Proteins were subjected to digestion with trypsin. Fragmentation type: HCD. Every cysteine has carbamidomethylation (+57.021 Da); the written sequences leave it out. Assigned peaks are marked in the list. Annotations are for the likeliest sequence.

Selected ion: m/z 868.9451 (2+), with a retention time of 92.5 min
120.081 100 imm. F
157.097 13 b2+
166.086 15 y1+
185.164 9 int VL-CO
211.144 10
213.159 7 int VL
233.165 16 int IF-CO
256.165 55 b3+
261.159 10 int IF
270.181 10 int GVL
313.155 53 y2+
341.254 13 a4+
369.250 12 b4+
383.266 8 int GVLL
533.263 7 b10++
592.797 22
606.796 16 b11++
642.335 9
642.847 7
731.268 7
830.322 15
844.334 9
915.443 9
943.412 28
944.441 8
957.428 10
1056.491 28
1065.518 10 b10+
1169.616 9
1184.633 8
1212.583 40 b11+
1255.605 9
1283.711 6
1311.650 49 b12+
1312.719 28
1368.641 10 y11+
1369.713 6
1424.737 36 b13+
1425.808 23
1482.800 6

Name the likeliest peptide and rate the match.
* VGVLLNCDHGFVIFF - 0.99

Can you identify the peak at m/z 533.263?
The signal at m/z 533.263 corresponds to b10++, namely the first 10 residues (VGVLLNCDHG), charge 2+.

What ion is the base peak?
mz=120.081; ion=imm. F; description=the immonium ion of phenylalanine

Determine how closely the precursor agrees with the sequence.
Against the calculated m/z of 868.9451, the error is 0.0 ppm.